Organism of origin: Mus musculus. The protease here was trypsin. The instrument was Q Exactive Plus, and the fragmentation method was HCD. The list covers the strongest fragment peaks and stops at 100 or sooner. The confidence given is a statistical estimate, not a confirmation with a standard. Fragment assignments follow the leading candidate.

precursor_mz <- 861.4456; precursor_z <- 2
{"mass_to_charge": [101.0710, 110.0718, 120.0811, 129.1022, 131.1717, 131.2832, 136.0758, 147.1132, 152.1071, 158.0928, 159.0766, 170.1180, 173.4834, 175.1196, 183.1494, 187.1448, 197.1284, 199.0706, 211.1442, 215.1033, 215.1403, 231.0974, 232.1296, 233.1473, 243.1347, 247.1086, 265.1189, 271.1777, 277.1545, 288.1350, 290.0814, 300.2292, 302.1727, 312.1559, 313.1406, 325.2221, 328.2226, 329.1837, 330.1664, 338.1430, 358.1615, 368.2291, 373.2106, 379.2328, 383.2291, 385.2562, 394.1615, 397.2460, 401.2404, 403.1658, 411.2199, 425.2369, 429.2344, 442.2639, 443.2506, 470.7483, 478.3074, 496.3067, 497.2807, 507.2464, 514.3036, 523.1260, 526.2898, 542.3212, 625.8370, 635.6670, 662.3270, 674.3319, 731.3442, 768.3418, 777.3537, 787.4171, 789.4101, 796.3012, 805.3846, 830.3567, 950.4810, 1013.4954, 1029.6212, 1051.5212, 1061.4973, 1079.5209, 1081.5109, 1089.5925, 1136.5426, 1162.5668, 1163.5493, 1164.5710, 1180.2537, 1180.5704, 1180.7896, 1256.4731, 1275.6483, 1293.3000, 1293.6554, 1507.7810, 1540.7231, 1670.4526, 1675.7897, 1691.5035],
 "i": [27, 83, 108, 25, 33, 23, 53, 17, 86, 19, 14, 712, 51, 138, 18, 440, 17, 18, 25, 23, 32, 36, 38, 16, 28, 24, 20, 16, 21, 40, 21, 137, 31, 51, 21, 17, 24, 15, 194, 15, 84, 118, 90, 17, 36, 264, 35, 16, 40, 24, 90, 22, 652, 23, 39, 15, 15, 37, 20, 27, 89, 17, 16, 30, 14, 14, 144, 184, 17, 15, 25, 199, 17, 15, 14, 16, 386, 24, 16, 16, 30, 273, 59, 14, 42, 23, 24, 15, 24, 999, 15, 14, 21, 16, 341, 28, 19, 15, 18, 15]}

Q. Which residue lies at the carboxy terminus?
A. That is arginine (R).

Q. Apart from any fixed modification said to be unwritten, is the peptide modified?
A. Modified: yes (hydroxyisobutyrylation on K3 and carbamidomethylation on C9).

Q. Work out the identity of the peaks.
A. {"imm. Y": 136.0758, "y1-NH3": 158.0928, "y1": 175.1196, "internal-PL-CO": 183.1494, "internal-IT-CO": 187.1448, "internal-IT-H2O": 197.1284, "internal-PL": 211.1442, "b2": 215.1033, "internal-IT": 215.1403, "internal-TE": 231.0974, "y2-NH3": 271.1777, "internal-YL": 277.1545, "internal-C[Carbamidomethyl]E": 290.0814, "internal-K[hydroxyisobutyryl]I-CO": 300.2292, "internal-DK[hydroxyisobutyryl]-CO": 302.1727, "internal-K[hydroxyisobutyryl]I": 328.2226, "internal-DK[hydroxyisobutyryl]": 330.1664, "y3-NH3": 368.2291, "y3": 385.2562, "internal-TEY": 394.1615, "a3": 401.2404, "internal-LC[Carbamidomethyl]E": 403.1658, "b3-H2O": 411.2199, "b3": 429.2344, "internal-DK[hydroxyisobutyryl]I": 443.2506, "internal-ITEY": 507.2464, "y4": 514.3036, "b4": 542.3212, "y5": 674.3319, "y6": 787.4171, "y7": 950.4810, "y8": 1079.5209, "y9-H2O": 1162.5668, "y9-NH3": 1163.5493, "y9": 1180.5704, "y10-H2O": 1275.6483, "y10": 1293.6554, "y11": 1507.7810}

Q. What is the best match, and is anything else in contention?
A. VDK[hydroxyisobutyryl]ITEYLC[Carbamidomethyl]EPLR
ID confidence: fairly confident, 90%

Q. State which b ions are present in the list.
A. b2, b3 and b4.

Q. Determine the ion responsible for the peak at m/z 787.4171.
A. m/z 787.4171 is labelled y6, which refers to the last 6 residues (LCEPLR), charge 1+.

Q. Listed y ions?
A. y1, y3, y4, y5, y6, y7, y8, y9, y10 and y11.

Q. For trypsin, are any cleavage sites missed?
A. The peptide contains none.